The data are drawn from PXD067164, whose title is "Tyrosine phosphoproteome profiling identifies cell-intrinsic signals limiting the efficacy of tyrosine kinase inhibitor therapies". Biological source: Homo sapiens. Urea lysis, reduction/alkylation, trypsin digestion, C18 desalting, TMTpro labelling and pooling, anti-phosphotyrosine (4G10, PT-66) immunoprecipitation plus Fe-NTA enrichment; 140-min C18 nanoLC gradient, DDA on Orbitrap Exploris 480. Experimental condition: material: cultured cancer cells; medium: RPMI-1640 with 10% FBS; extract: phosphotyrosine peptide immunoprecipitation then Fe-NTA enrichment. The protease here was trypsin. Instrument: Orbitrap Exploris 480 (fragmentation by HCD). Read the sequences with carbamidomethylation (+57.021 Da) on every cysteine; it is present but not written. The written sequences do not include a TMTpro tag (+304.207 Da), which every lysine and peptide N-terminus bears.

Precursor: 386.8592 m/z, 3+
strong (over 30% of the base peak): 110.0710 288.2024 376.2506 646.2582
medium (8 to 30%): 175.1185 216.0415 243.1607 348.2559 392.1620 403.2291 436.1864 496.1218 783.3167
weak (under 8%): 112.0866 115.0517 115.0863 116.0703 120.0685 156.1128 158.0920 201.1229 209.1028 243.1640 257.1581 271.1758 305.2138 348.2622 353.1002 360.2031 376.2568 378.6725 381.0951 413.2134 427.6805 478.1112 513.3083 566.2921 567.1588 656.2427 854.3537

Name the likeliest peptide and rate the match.
ACS[+79.9663]PALR, probability 0.85

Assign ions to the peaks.
112.0866: imm R-NH3; 158.0920: y1-NH3; 175.1185: y1; 271.1758: y2-NH3; 288.2024: y2; 305.2138: cleaved tag; 348.2559: a1; 376.2506: b1; 392.1620: y6^2+; 496.1218: int CS[+79.9663]PA; 783.3167: y6

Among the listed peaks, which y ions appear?
y1, y2 and y6.

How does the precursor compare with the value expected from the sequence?
theoretical_mz=386.8602; error=-2.7 ppm.

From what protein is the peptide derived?
Glycerol-3-phosphate acyltransferase 2, mitochondrial (GPAT2, Q6NUI2), residues 234 to 240.